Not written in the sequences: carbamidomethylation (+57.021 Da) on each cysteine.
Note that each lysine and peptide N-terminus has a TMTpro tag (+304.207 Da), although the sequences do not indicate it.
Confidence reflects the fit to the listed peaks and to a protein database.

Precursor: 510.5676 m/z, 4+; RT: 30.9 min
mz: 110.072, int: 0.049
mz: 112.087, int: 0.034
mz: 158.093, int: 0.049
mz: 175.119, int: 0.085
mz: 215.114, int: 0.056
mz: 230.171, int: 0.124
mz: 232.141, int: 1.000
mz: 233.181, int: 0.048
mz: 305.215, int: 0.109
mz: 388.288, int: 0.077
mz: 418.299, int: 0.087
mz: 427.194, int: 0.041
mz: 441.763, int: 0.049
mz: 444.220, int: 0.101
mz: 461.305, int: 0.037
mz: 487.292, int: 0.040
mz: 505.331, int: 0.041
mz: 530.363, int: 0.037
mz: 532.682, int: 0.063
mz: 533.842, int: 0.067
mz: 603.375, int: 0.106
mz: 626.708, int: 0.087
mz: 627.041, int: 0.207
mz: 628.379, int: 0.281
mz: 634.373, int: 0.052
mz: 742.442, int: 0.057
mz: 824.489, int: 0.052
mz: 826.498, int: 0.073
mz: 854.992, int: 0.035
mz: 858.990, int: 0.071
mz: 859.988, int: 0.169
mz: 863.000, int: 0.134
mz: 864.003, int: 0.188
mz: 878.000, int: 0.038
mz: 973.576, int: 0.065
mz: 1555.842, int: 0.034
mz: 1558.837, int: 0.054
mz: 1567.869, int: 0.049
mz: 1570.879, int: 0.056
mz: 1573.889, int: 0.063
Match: LSEKPKPN[Deamidated]GR
Confidence: 99%
Modified residues: deamidation on N8
Molecular formula: C72[13C]21H158N18[15N]6O25
Theoretical neutral mass: 2038.2357 Da
Precursor error: +2.8 ppm
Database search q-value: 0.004
Organism: Homo sapiens
Observed mass: 2038.241 Da
Matched peaks:
175.119  y1
232.141  y2
444.220  y4
973.576  y6
487.292  y6²⁺
418.299  b1
505.331  b2
634.373  b3
533.842  b4²⁺
532.682  b6³⁺
603.375  b8³⁺
158.093  y1-NH3
215.114  y2-NH3
427.194  y4-NH3
530.363  int. KP
742.442  int. PKPN[Deamidated]
112.087  R-NH3 immonium
305.215  intact tag

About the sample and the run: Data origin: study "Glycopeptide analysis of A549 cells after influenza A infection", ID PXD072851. The sample: organism: Homo sapiens; influenza A virus; strain: A549; material: cells; fraction: F14. Proteins were proteolysed with trypsin. Fragmentation = HCD.